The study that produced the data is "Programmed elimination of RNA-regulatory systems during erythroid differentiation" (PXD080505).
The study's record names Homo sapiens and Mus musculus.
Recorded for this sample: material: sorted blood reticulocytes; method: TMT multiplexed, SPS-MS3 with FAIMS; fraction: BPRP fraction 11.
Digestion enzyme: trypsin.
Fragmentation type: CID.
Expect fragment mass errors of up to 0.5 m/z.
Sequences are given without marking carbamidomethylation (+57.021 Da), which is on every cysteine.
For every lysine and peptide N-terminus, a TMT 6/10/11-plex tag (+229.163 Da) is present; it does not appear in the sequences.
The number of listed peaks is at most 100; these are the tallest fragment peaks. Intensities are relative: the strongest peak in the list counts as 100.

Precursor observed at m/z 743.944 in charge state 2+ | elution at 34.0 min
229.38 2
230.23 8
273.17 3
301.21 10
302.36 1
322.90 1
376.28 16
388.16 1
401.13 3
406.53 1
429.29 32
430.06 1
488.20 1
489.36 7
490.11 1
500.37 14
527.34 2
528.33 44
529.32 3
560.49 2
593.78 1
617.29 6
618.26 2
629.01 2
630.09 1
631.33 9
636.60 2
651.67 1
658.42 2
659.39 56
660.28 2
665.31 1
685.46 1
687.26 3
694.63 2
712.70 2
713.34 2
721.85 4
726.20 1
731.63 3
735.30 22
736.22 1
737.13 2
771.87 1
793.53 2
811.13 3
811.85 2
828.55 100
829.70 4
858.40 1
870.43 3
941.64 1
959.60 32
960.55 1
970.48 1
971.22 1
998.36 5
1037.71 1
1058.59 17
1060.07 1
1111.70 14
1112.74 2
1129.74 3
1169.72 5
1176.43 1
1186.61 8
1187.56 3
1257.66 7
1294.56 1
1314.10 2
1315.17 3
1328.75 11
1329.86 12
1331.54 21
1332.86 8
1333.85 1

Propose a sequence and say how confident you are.
AQVMPNGALK
Certainty: almost certain, 99%
Alternative assignments: none in contention

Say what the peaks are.
376.28: y1; 489.36: y2; 560.49: y3; 617.29: y4; 828.55: y6; 959.60: y7; 1058.59: y8; 1186.61: y9; 301.21: b1; 429.29: b2; 528.33: b3; 659.39: b4; 870.43: b6; 1111.70: b9; 1169.72: y9-NH3; 273.17: a1; 401.13: a2; 500.37: a3; 631.33: a4; 529.32: b3 13C; 618.26: y4 13C; 660.28: b4 13C; 829.70: y6 13C; 960.55: y7 13C; 1112.74: b9 13C; 1187.56: y9 13C

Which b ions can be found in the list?
b1, b2, b3, b4, b6 and b9.

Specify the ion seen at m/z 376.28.
The ion y1 gives the peak at m/z 376.28; it corresponds to the last residue (K), charge 1+.

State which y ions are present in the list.
y1, y2, y3, y4, y6, y7, y8 and y9.

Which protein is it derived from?
(E3-independent) E2 ubiquitin-conjugating enzyme UBE2O (Ube2o, Q6ZPJ3, Mus musculus), residues 1152 to 1161.